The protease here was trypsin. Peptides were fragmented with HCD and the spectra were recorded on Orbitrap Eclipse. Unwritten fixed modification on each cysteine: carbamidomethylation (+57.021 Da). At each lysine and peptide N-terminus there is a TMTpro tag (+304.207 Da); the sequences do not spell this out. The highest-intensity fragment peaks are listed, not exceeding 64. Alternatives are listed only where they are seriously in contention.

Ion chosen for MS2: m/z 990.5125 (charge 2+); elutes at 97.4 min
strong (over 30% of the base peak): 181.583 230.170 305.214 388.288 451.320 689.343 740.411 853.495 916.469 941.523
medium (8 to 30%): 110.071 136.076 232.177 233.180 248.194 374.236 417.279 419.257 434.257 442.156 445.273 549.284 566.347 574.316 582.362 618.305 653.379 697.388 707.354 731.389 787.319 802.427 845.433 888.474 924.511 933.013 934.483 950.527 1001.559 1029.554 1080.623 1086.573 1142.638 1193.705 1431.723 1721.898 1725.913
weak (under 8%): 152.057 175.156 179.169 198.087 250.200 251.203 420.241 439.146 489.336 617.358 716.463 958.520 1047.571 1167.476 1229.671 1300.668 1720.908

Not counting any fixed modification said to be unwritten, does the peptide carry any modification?
Yes: phosphorylation on S1.

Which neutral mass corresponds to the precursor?
Take the m/z, subtract 1.00728, multiply what remains by 2, and you get 1979.010 Da.

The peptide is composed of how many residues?
Residue count: 12.

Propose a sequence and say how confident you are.
S(ph)AEDINILSSDK
ID confidence: 0.99

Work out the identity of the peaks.
451.320: y1, 566.347: y2, 653.379: y3, 740.411: y4, 853.495: y5, 1080.623: y7, 1193.705: y8, 787.319: b4, 445.273: b2-H3PO4, 574.316: b3-H3PO4, 689.343: b4-H3PO4, 802.427: b5-H3PO4, 916.469: b6-H3PO4, 1029.554: b7-H3PO4, 1142.638: b8-H3PO4, 1229.671: b9-H3PO4, 1431.723: b11-H3PO4, 941.523: precursor-H3PO4²⁺, 305.214: cleaved tag

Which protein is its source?
Nucleotidyltransferase, putative (PF3D7_1332400, A0A5K1K8X2), residues 80 to 91.

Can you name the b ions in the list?
b4.

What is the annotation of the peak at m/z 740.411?
The identity of the m/z 740.411 peak is y4: the last 4 residues (SSDK), charge 1+.

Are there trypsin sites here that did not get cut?
No.